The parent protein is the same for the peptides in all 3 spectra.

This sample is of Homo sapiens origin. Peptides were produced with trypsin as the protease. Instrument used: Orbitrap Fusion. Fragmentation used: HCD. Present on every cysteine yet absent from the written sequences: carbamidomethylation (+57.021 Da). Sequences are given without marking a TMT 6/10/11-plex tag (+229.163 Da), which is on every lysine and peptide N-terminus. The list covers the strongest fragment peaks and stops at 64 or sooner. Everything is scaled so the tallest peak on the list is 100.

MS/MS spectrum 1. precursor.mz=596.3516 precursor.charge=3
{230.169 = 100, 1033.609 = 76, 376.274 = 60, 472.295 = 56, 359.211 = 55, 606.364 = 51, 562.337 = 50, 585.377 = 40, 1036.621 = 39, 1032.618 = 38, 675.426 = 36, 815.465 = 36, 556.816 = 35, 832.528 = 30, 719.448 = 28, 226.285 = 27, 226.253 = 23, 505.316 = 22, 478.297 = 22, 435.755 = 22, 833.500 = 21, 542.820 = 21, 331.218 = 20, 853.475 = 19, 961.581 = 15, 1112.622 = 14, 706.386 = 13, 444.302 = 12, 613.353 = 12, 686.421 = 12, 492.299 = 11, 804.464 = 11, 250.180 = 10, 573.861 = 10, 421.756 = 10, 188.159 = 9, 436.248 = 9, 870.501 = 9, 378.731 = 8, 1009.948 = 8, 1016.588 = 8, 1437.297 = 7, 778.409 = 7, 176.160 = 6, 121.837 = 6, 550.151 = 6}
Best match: LRQENIELGEK
Est. probability: 99%
Peak annotations: 230.169 is tag ion, 250.180 is b2++, 376.274 is y1, 378.731 is b4++, 435.755 is b5++, 492.299 is b6++, 505.316 is y2, 556.816 is b7++, 562.337 is y3, 613.353 is b8++, 675.426 is y4, 706.386 is b10++, 804.464 is y5, 853.475 is b5-NH3, 870.501 is b5, 1112.622 is b7

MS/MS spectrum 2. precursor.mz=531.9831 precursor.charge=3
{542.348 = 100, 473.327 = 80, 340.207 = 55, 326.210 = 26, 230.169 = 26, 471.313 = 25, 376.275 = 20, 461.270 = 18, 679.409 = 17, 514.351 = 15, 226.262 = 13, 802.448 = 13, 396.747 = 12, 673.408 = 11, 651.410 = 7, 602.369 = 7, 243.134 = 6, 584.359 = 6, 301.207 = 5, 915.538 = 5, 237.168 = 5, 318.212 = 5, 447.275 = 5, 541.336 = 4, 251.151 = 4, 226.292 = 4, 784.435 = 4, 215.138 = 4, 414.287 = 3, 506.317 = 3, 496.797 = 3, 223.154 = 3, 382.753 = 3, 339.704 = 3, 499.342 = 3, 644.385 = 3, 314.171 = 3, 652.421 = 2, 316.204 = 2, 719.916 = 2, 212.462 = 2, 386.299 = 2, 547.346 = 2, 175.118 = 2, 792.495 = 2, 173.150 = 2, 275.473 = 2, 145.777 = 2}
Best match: ALGAHLEAEPK
Est. probability: 99%
Peak annotations: 215.138 is int. LE-CO, 223.154 is int. HL-CO, 230.169 is tag ion, 237.168 is y2++, 243.134 is int. LE, 251.151 is int. HL, 301.207 is b1, 314.171 is int. LEA, 340.207 is b5++, 376.275 is y1, 386.299 is a2, 396.747 is b6++, 414.287 is b2, 461.270 is b7++, 471.313 is b3, 473.327 is y2, 514.351 is a4, 542.348 is b4, 584.359 is y3-H2O, 602.369 is y3, 651.410 is a5, 673.408 is y4, 679.409 is b5, 784.435 is y5-H2O, 792.495 is b6, 802.448 is y5, 915.538 is y6

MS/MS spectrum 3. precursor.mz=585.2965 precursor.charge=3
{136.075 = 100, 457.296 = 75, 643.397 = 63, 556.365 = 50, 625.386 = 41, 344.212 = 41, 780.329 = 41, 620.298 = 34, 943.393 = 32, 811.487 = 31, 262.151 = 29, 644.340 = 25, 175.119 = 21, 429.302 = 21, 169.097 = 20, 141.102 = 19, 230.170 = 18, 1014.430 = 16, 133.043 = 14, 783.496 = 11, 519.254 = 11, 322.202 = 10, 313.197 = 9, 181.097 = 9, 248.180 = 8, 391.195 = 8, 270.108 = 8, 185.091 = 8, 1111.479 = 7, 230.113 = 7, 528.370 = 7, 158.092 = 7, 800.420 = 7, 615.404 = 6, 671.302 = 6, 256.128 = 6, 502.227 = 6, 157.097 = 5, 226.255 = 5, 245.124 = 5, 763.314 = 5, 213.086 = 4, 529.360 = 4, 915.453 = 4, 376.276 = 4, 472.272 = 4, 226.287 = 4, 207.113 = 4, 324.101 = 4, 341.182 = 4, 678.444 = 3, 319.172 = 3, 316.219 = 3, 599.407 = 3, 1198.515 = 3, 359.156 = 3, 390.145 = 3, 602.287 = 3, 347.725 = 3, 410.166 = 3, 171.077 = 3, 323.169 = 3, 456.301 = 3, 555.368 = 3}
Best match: NLVSPAYCTQESR
Est. probability: 99%
Peak annotations: 133.043 is immonium C(cam), 136.075 is immonium Y, 141.102 is int. PA-CO, 157.097 is int. SP-CO, 158.092 is y1-NH3, 169.097 is int. PA, 175.119 is y1, 185.091 is int. SP, 230.113 is int. TQ, 230.170 is tag ion, 245.124 is y2-NH3, 256.128 is int. SPA, 262.151 is y2, 316.219 is a1, 324.101 is int. YC, 344.212 is b1, 359.156 is int. TQE, 390.145 is int. CTQ, 391.195 is y3, 429.302 is a2, 457.296 is b2, 502.227 is y4-NH3, 519.254 is y4, 528.370 is a3, 556.365 is b3, 602.287 is y5-H2O, 615.404 is a4, 620.298 is y5, 625.386 is b4-H2O, 643.397 is b4, 780.329 is y6, 783.496 is a6, 811.487 is b6, 943.393 is y7, 1014.430 is y8, 1111.479 is y9, 1198.515 is y10

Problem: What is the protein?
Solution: Gamma-taxilin (TXLNG, Q9NUQ3).

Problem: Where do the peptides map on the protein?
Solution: NLVSPAYCTQESR (94-106), LRQENIELGEK (265-275), ALGAHLEAEPK (496-506).

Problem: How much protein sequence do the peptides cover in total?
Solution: They cover 35 of 528 residues (7%).